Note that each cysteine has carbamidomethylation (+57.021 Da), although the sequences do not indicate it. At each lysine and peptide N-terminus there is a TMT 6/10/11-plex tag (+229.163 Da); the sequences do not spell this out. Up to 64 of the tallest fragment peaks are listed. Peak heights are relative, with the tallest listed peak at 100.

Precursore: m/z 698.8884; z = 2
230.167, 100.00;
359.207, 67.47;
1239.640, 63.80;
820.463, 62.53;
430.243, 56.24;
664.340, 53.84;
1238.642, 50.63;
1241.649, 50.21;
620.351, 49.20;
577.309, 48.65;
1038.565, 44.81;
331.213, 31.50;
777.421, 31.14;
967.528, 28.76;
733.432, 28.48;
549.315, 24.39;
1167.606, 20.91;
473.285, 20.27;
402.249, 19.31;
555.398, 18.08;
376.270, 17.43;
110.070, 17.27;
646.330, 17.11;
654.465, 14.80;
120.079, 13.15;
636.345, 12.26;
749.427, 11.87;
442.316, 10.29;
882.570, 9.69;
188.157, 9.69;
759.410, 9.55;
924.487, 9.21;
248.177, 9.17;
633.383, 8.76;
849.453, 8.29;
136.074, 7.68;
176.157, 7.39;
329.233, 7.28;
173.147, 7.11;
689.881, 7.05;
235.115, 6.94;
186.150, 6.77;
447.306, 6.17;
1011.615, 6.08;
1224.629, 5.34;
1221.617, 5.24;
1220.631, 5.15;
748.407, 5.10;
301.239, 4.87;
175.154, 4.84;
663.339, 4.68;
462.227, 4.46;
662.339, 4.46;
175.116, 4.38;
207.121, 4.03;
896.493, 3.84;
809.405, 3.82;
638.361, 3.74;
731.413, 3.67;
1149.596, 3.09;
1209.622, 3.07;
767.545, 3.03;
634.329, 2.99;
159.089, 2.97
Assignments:
- imm(F), 120.079
- intact tag, 230.167
- a1, 331.213
- b1, 359.207
- y1, 376.270
- a2, 402.249
- b2, 430.243
- y2, 473.285
- a3, 549.315
- b3, 577.309
- y3, 620.351
- a4, 636.345
- b4-18, 646.330
- b4, 664.340
- precursor-18^2+, 689.881
- y4, 733.432
- a5, 749.427
- b5-18, 759.410
- b5, 777.421
- y5, 820.463
- a6, 896.493
- b6, 924.487
- y6, 967.528
- y7, 1038.565
What it could be:
- EAFSLFD(-h2o)K, probability 0.90
Modified residues: dehydration on D7; Mass error: -13.0 ppm; Intensity explained: 64%; Bond coverage: 7 of 7; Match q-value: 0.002

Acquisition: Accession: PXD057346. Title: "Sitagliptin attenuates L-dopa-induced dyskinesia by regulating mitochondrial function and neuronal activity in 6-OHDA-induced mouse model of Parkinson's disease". Sample organism: Mus musculus. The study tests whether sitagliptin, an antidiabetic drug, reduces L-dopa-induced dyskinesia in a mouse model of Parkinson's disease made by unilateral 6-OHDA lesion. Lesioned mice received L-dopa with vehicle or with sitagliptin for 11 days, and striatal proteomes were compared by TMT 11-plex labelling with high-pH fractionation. Experimental condition: run type: fraction series; material: striatum; mixed conditions: vehicle + L-dopa and sitagliptin + L-dopa; fraction: fraction 07. Peptides were produced with trypsin as the protease. Instrument: Orbitrap Exploris 240 (fragmentation by HCD).